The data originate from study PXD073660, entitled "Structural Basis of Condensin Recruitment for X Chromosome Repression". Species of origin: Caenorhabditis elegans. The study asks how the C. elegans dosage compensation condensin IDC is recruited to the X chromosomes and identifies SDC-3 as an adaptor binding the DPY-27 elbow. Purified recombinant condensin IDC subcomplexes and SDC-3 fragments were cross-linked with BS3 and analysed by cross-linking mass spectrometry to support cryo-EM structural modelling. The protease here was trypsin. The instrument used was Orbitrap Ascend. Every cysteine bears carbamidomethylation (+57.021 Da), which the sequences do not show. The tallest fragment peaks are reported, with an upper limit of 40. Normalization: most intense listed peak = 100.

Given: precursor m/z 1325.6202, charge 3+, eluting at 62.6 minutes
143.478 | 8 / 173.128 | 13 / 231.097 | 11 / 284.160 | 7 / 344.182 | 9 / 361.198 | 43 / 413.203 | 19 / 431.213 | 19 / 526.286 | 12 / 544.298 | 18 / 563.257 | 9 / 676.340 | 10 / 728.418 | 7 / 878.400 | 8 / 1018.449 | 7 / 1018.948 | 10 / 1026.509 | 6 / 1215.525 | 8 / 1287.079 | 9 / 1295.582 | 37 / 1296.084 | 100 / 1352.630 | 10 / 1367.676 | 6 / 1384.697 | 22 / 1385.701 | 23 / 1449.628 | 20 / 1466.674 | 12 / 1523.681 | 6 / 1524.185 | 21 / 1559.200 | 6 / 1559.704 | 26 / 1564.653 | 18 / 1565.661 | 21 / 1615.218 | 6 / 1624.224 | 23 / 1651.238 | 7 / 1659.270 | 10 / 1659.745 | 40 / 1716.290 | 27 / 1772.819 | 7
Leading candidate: SITEIIAEADNNIPSEQ[+0.9840]IDKDIDSFSSYSDISDWR
P(correct): 0.55
Also possible: SITEIIAEADNN[+0.9840]IPSEQIDKDIDSFSSYSDISDWR, 0.20; SITEIIAEADN[+0.9840]NIPSEQIDKDIDSFSSYSDISDWR, 0.15
Protein match: Condensin complex subunit 1 (dpy-28, Q9U2M1) | Neutral mass: 3973.839 Da
Fragment annotation for the first candidate: a2 = 173.128; int TE = 231.097; b3-H2O = 284.160; int ITE = 344.182; y2 = 361.198; b4-H2O = 413.203; b4 = 431.213; b5-H2O = 526.286; b5 = 544.298; y4 = 563.257; y5 = 676.340; b7 = 728.418; y7 = 878.400; y17 2+ = 1018.449; y17 2+ iso1 = 1018.948; y10 = 1215.525; y22-H2O 2+ = 1287.079; y22 2+ = 1296.084; y23 2+ = 1352.630; b13-NH3 = 1367.676; b13 = 1384.697; b13 iso1 = 1385.701; y12 = 1449.628; y25 2+ = 1466.674; y26 2+ = 1524.185; y27 2+ = 1559.704; y13 = 1564.653; y13 iso1 = 1565.661; y28-H2O 2+ = 1615.218; y28 2+ = 1624.224; y29-NH3 2+ = 1651.238; y29 2+ = 1659.745; y30 2+ = 1716.290; y31 2+ = 1772.819